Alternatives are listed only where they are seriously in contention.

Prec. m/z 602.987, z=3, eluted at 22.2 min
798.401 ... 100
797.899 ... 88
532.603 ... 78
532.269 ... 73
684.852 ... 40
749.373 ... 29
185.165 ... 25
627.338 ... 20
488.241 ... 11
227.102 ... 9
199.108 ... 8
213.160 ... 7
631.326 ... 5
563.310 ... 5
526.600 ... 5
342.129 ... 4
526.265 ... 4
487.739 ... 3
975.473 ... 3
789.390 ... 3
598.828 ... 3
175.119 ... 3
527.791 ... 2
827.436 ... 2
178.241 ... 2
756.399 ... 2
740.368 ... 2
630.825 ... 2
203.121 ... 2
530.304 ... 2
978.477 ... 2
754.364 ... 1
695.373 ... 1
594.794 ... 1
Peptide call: VIPEDGAAARAPEQVQR
Reliability: secure
Alternative assignments: none close
Mods: none
Molecular formula: C76H127N25O26
Theoretical neutral mass: 1805.9384 Da
Intensity explained: 92%
Protein match: 2-oxoglutarate dehydrogenase-like, mitochondrial (OGDHL, Q9ULD0)
Residues: 870-886
Species: Homo sapiens
Assigned peaks:
798.401 ... 100 (y15^2+ iso1)
797.899 ... 88 (y15^2+)
532.603 ... 78 (y15^3+ iso1)
532.269 ... 73 (y15^3+)
684.852 ... 40 (y13^2+)
749.373 ... 29 (y14^2+)
185.165 ... 25 (a2)
627.338 ... 20 (y12^2+)
488.241 ... 11 (?)
227.102 ... 9 (internal PE)
199.108 ... 8 (internal PE-CO)
213.160 ... 7 (b2)
631.326 ... 5 (?)
563.310 ... 5 (y10^2+)
526.600 ... 5 (?)
342.129 ... 4 (internal PED)
526.265 ... 4 (?)
487.739 ... 3 (?)
975.473 ... 3 (?)
789.390 ... 3 (y15-NH3^2+)
598.828 ... 3 (y11^2+)
175.119 ... 3 (y1)
527.791 ... 2 (y9^2+)
827.436 ... 2 (y7)
178.241 ... 2 (?)
756.399 ... 2 (y6)
740.368 ... 2 (y14-H2O^2+)
630.825 ... 2 (?)
203.121 ... 2 (?)
530.304 ... 2 (y4)
978.477 ... 2 (?)
754.364 ... 1 (?)
695.373 ... 1 (?)
594.794 ... 1 (?)

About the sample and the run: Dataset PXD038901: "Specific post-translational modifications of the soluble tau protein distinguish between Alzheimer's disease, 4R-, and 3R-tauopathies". Sample organism: Homo sapiens. Sample details: material: post mortem brain cortex. Digest: trypsin. The measurements used Orbitrap Fusion Lumos as the mass spectrometer and HCD for fragmentation.